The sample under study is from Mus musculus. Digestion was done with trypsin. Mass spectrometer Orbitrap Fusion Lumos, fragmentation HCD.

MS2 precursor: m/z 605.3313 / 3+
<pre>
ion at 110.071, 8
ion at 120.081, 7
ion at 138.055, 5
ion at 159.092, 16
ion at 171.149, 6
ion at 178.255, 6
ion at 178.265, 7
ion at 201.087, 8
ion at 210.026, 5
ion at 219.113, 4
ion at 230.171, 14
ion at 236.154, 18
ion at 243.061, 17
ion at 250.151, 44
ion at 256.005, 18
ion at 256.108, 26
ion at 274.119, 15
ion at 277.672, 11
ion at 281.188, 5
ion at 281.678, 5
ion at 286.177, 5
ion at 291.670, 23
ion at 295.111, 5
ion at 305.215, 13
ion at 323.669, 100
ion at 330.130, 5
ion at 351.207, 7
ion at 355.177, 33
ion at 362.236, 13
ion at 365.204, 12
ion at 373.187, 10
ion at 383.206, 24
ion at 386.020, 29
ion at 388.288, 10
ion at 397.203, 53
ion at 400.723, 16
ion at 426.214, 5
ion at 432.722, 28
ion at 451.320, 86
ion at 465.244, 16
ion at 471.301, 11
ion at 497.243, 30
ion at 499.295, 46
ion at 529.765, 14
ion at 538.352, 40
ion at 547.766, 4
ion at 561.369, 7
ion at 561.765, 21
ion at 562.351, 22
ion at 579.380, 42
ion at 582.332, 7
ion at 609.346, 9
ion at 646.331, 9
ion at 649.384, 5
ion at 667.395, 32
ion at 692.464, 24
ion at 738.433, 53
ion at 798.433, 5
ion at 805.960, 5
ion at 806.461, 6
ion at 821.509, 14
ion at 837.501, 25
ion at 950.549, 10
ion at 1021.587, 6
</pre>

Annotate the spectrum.
b3^2 (323.669), y1 (451.320), b4^2 (397.203), b2 (499.295), b2^2 (250.151), y2 (579.380), b6^2 (497.243), b5^2 (432.722), y3 (692.464), y2-NH3 (562.351), b7^2 (561.765), y4 (821.509), tag ion (305.215), b1 (362.236), a2 (471.301), y5 (950.549), b3 (646.331), int(AE) (201.087), imm H (110.071), b3-CH4SO (582.332), y2-H2O (561.369), imm F (120.081), y6 (1021.587), y2-NH3^2 (281.678), int(AEE) (330.130), int(M[Oxidation]F) (295.111), int(FA) (219.113)

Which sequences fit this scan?
[TMTpro]-GHM[Oxidation]FAEELQK[TMTpro]
Estimated probability: 99%
Other contenders: none close

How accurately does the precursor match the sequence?
Calculated m/z 605.3303 implies an error of +1.7 ppm.

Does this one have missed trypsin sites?
There are none.

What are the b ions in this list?
b1, b2, b3, b4, b5, b6 and b7.